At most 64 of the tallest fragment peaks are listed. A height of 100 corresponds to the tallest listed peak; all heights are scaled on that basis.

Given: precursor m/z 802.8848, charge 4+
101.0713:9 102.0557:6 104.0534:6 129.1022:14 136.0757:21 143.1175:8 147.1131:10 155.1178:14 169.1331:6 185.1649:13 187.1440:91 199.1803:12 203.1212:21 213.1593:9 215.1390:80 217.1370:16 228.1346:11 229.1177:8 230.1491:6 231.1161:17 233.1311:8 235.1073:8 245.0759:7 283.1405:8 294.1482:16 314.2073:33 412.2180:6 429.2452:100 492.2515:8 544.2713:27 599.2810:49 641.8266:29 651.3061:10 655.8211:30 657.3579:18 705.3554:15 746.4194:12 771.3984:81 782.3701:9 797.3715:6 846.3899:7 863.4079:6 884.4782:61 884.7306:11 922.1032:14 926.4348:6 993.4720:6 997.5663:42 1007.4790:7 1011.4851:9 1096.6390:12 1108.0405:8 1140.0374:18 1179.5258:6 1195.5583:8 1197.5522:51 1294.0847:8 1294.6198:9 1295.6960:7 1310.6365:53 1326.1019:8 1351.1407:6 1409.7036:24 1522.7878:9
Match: TLVMLDEQGEQLERIEEGMDQINKDM[Oxidation]K
Confidence in the match: highly likely
Molecular formula: C132H222N36O50S3; Calculated mass: 3207.5098 Da; Error: +0.1 ppm; Backbone bonds with an ion: 9 of 26
Assignments: Q immonium (101.0713) | E immonium (102.0557) | M immonium (104.0534) | y1-H2O (129.1022) | y1 (147.1131) | a2 (187.1440) | b2 (215.1390) | y2-CH4SO (230.1491) | y2 (294.1482) | b3 (314.2073) | y23+++ (922.1032) | y15++ (926.4348) | y8 (1007.4790) | y19-CH4SO++ (1108.0405) | y19++ (1140.0374) | y22++ (1326.1019)
Looks chimeric with: YALNHPDTVEGLVLINIDPNAK (3+, m/z 802.76): b2 (235.1073) | y4 (429.2452) | y5 (544.2713) | y6 (657.3579) | y7 (771.3984) | y9 (997.5663) | b9 (1011.4851) | y10 (1096.6390) | b11 (1197.5522) | b12 (1310.6365) | b13 (1409.7036) | b14 (1522.7878)

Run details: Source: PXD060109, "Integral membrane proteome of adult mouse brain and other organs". The sample analysed here came from Mus musculus. Conditions of this sample: genotype: wild type; material: forebrain; extract: integral membrane fraction (carbonate-extracted); time: adult. Digestion of the proteins employed trypsin.